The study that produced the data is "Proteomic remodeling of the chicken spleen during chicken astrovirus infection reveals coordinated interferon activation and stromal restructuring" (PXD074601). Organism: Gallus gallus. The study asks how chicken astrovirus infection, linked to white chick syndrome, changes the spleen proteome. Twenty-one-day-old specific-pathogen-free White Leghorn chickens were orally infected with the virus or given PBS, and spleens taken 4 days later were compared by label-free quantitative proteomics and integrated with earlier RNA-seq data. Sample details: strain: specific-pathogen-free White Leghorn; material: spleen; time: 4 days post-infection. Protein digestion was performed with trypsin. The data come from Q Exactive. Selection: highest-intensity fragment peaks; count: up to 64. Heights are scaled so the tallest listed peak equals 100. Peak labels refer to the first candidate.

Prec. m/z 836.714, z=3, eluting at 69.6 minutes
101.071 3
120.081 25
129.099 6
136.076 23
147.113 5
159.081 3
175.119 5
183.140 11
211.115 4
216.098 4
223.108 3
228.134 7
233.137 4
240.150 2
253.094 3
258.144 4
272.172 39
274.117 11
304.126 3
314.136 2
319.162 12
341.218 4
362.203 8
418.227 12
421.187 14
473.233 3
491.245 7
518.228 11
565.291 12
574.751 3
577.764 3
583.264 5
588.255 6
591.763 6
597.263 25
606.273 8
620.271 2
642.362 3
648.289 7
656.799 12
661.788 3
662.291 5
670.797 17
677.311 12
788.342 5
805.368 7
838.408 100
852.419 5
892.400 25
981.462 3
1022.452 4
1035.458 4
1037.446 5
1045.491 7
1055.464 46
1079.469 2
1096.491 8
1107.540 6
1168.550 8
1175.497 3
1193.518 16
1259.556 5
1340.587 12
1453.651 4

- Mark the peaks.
  147.113: y1 +K
362.203: y3 +SQ
491.245: y4 +E
606.273: y5 +D
677.311: y6 +A
805.368: y7 +Q
892.400: y8 +S
1055.464: y9 +Y
1168.550: y10 +I
1022.452: b10
1079.469: b11 +G
1193.518: b12 +N
597.263: b12 2+
1340.587: b13 +F
670.797: b13 2+
258.144: y2-NH3
473.233: y4-H2O
788.342: y7-NH3
1037.446: y9-H2O
1175.497: b12-H2O
661.788: b13-H2O 2+
228.134: a3
216.098: internal SQ
253.094: internal DH
101.071: imm. Q
120.081: imm. F
136.076: imm. Y

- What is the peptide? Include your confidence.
  TGPIQDHTGDGNFIYSQADESQK (prob. 0.99)

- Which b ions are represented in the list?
  b10, b11, b12 and b13.

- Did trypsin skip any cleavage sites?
  Missed sites: 0.

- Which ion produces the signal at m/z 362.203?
  mz=362.203; ion=y3; description=the last 3 residues (SQK), charge 1+

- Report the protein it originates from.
  Neuropilin-1 (NRP1, P79795), residues 671 to 693.